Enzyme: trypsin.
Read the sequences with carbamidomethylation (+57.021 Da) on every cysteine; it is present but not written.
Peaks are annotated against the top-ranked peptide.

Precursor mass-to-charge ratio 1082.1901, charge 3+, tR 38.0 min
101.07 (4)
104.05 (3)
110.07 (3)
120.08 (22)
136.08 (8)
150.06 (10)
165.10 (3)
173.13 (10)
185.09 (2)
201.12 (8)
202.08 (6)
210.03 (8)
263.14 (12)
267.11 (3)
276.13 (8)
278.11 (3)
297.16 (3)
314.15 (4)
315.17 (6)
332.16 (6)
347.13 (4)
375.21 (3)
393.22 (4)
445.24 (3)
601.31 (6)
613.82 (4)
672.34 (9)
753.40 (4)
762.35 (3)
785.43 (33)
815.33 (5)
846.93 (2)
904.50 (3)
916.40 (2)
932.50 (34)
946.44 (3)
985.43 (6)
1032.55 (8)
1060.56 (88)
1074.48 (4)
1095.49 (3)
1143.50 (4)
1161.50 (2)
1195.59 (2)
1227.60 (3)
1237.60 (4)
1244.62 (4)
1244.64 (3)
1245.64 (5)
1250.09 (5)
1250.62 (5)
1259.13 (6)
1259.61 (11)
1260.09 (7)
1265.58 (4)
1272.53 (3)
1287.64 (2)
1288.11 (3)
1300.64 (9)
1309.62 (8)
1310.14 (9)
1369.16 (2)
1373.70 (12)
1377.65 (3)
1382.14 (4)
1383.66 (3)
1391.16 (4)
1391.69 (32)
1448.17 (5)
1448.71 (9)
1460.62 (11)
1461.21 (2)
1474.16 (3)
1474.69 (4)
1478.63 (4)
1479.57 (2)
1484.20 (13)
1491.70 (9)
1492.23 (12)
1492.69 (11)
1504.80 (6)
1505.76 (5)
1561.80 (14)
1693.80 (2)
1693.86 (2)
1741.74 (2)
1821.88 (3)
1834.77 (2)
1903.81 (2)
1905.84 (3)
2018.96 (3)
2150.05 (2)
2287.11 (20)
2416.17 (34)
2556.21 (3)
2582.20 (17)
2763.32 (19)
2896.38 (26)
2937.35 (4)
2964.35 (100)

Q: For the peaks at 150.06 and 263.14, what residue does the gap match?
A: Here the gap is 113.08, a match for leucine or isoleucine (L/I) with its residue mass of 113.08.

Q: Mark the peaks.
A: y1 +M at 150.06; y2 +I at 263.14; y9 at 1095.49; y11 +GI at 1265.58; b3 +FRA at 375.21; b5 +PE at 601.31; b6 +A at 672.34; b7 +L at 785.43; b7++ at 393.22; b8 +F at 932.50; b9 +Q at 1060.56; b11 +PS at 1244.64; b12 +F at 1391.69; b13 +L at 1504.80; b14 +G at 1561.80; b15++ +M at 846.93; b16 +E at 1821.88; b20 at 2150.05; b21 +H at 2287.11; b22 +E at 2416.17; b23++ +T at 1259.13; b24++ +T at 1309.62; b25++ +Y at 1391.16; b26++ +N at 1448.17; b27++ +S at 1491.70; y3-H2O at 332.16; y23-NH3 at 2556.21; b11-NH3 at 1227.60; b11-H2O++ at 613.82; b12-H2O at 1373.70; b17-NH3++ at 946.44; b19-H2O at 2018.96; b23-H2O++ at 1250.09; b23-NH3++ at 1250.62; b24-H2O++ at 1300.64; b25-H2O at 2763.32; b27-H2O at 2964.35; a8 at 904.50; internal SI-CO at 173.13; internal PS at 185.09; internal SI at 201.12; internal NS at 202.08; internal HE at 267.11; internal FQ at 276.13; internal YN at 278.11; internal NSI-H2O at 297.16; internal NSI at 315.17; internal PSFL at 445.24; imm. Q at 101.07; imm. M at 104.05; imm. H at 110.07; imm. F at 120.08; imm. Y at 136.08

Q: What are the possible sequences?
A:
1. FRAPEALFQPSFLGMESAGIHETTYNSIM (confidence 0.99)